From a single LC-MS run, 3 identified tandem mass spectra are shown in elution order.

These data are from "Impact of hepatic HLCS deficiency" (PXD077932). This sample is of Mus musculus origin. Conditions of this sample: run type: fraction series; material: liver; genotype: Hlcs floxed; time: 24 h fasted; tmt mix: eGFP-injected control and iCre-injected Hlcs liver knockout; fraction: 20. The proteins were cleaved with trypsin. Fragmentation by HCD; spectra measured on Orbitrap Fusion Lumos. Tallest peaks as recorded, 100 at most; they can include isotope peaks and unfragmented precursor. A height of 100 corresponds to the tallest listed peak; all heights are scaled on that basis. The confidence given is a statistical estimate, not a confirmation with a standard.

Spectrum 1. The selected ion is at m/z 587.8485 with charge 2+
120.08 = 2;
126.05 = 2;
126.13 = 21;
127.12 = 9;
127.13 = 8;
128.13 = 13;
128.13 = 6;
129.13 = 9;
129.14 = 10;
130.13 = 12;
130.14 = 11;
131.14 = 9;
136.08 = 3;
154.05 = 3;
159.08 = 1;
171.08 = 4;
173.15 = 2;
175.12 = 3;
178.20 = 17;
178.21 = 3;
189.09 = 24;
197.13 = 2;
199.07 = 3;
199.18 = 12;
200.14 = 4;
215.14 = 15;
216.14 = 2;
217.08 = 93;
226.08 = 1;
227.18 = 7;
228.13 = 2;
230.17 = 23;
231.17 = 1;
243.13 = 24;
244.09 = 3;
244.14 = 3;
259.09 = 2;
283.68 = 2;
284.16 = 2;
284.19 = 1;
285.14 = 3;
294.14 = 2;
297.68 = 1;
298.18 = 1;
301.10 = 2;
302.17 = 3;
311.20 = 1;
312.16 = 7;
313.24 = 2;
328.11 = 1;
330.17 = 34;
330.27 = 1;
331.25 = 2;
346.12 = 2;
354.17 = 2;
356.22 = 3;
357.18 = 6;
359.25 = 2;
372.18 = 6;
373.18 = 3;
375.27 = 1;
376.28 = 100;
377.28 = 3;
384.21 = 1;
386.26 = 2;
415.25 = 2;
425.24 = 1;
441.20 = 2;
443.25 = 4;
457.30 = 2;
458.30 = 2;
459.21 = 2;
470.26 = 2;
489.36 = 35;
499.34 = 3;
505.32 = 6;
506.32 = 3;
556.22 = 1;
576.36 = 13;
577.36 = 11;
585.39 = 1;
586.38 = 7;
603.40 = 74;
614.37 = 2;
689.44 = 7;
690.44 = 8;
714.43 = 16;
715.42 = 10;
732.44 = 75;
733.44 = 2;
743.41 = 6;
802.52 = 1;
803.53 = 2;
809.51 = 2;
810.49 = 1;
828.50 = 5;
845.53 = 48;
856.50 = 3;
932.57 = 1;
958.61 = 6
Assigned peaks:
- y1, 376.28
- y2, 489.36
- y3, 603.40
- y4, 732.44
- y5, 845.53
- y6, 958.61
- b2, 217.08
- b3, 330.17
- b4, 443.25
- y1-NH3, 359.25
- y3-H2O, 585.39
- y4-H2O, 714.43
- y4-NH3, 715.42
- y5-NH3, 828.50
- b2-H2O, 199.07
- b3-H2O, 312.16
- b4-H2O, 425.24
- a2, 189.09
- a3, 302.17
- a4, 415.25
- int. IL-CO, 199.18
- int. NI-CO, 200.14
- int. EI-CO, 215.14
- int. EN-H2O, 226.08
- int. IL, 227.18
- int. NI, 228.13
- int. EI, 243.13
- int. EN, 244.09
- int. EIL, 356.22
- int. LEN, 357.18
- int. ILEN, 470.26
- tag ion, 230.17
- reporter ion, 126.13
- reporter ion, 127.12
- reporter ion, 127.13
- reporter ion, 128.13
- reporter ion, 128.13
- reporter ion, 129.13
- reporter ion, 129.14
- reporter ion, 130.13
- reporter ion, 130.14
- reporter ion, 131.14
- int. EI-CO M+1, 216.14
- tag ion M+1, 231.17
- int. EI M+1, 244.14
- y1 M+1, 377.28
- y4 M+1, 733.44
Call: SEILENIK(+229.16)
Chance of being right: 0.99
Could also be: nothing close

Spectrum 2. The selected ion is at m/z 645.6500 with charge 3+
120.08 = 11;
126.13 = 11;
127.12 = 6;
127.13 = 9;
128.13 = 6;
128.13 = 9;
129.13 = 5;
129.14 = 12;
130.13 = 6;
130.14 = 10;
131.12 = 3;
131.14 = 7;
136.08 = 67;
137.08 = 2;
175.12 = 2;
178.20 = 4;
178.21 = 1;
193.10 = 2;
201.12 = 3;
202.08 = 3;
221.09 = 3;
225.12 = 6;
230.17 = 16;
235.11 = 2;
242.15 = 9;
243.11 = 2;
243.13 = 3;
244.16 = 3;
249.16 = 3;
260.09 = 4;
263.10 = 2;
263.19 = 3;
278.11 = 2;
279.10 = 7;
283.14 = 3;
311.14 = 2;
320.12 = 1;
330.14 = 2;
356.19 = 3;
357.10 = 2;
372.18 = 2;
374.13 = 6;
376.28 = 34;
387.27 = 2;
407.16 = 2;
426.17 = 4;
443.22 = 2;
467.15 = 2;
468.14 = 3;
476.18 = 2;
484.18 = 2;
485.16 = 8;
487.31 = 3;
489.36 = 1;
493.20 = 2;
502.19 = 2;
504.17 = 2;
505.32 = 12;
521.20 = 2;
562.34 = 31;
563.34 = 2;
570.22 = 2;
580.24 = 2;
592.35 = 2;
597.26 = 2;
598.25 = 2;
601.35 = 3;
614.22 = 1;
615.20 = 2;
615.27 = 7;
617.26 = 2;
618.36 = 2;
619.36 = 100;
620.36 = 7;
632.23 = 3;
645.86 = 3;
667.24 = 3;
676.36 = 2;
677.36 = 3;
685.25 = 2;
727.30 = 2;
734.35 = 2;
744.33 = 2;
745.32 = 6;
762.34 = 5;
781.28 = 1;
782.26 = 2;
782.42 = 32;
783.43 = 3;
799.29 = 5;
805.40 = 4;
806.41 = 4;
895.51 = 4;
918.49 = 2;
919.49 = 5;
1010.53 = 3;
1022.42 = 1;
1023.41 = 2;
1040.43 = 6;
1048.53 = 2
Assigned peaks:
- y1, 376.28
- y2, 505.32
- y3, 562.34
- y4, 619.36
- y5, 782.42
- y6, 895.51
- y7, 1010.53
- b2, 242.15
- b3, 356.19
- b4, 443.22
- b6, 615.27
- b7, 762.34
- b9, 1040.43
- y2-H2O, 487.31
- y2-H2O 2+, 244.16
- y4-H2O, 601.35
- b2-NH3, 225.12
- b6-H2O, 597.26
- b6-NH3, 598.25
- b7-H2O, 744.33
- b7-NH3, 745.32
- b9-H2O, 1022.42
- b9-NH3, 1023.41
- a7, 734.35
- int. YG-CO, 193.10
- int. NS, 202.08
- int. YG, 221.09
- int. DF-CO, 235.11
- int. QN, 243.11
- int. SGD, 260.09
- int. DF, 263.10
- int. YGG, 278.11
- int. YD, 279.10
- int. FY-CO, 283.14
- int. FY, 311.14
- int. GDF, 320.12
- int. QNS, 330.14
- int. NSGD, 374.13
- int. SGDF, 407.16
- int. DFY, 426.17
- imm F, 120.08
- imm Y, 136.08
- tag ion, 230.17
- reporter ion, 126.13
- reporter ion, 127.12
- reporter ion, 127.13
- reporter ion, 128.13
- reporter ion, 128.13
- reporter ion, 129.13
- reporter ion, 129.14
- reporter ion, 130.13
- reporter ion, 130.14
- reporter ion, 131.14
- imm Y M+1, 137.08
- y3 M+1, 563.34
- y4 M+1, 620.36
- y5 M+1, 783.43
Call: IQNSGDFYDLYGGEK(+229.16)
Chance of being right: 0.99
Could also be: nothing close

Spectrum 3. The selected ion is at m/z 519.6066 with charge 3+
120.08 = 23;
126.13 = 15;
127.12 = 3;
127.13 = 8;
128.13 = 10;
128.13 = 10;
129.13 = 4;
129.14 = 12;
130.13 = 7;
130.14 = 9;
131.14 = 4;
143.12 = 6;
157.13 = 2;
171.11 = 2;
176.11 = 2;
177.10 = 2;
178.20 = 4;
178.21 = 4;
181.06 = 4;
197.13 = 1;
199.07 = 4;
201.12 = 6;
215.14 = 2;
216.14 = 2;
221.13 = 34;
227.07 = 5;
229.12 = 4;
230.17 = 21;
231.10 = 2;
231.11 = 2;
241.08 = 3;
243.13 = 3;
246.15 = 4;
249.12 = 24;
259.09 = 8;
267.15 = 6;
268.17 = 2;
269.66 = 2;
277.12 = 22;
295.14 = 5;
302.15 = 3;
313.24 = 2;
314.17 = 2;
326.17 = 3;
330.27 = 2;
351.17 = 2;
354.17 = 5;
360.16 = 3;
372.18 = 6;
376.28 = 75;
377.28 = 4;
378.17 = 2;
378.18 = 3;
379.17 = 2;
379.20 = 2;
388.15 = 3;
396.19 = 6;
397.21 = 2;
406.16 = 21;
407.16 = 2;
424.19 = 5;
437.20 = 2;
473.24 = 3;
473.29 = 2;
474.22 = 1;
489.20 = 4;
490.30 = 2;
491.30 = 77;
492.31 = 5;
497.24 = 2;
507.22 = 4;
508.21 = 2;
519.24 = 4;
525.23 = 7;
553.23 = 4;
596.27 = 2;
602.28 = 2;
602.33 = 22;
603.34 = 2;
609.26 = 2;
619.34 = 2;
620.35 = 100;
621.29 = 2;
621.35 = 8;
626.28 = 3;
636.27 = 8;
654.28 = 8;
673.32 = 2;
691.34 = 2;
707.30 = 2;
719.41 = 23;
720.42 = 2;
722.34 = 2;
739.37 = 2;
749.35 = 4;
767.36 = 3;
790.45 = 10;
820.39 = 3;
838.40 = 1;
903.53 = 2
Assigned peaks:
- y1, 376.28
- y2, 491.30
- y2 2+, 246.15
- y3, 620.35
- y4, 719.41
- y5, 790.45
- y6, 903.53
- b2, 249.12
- b3, 396.19
- b4, 525.23
- b5, 654.28
- b6, 767.36
- b7, 838.40
- y2-H2O, 473.29
- y3-H2O, 602.33
- b2-H2O, 231.11
- b3-H2O, 378.18
- b4-H2O, 507.22
- b5-H2O, 636.27
- b6-H2O, 749.35
- b7-H2O, 820.39
- a2, 221.13
- a4, 497.24
- a5, 626.28
- a6, 739.37
- int. AV-CO, 143.12
- int. AV, 171.11
- int. VE-CO, 201.12
- int. EL-CO, 215.14
- int. VE, 229.12
- int. EE-CO, 231.10
- int. EE-H2O, 241.08
- int. EL, 243.13
- int. EE, 259.09
- int. FF-CO, 267.15
- int. FE, 277.12
- int. FF, 295.14
- int. ELA, 314.17
- int. EEL-H2O, 354.17
- int. EEL, 372.18
- int. FEE-H2O, 388.15
- int. FEE, 406.16
- int. FFE, 424.19
- int. FEEL, 519.24
- int. FFEE, 553.23
- imm F, 120.08
- tag ion, 230.17
- reporter ion, 126.13
- reporter ion, 127.12
- reporter ion, 127.13
- reporter ion, 128.13
- reporter ion, 128.13
- reporter ion, 129.13
- reporter ion, 129.14
- reporter ion, 130.13
- reporter ion, 130.14
- reporter ion, 131.14
- y1 M+1, 377.28
- int. FEE M+1, 407.16
- y2 M+1, 492.31
- y3-H2O M+1, 603.34
- y3 M+1, 621.35
- y4 M+1, 720.42
Call: TFFEELAVEDK(+229.16)
Chance of being right: 0.99
Could also be: nothing close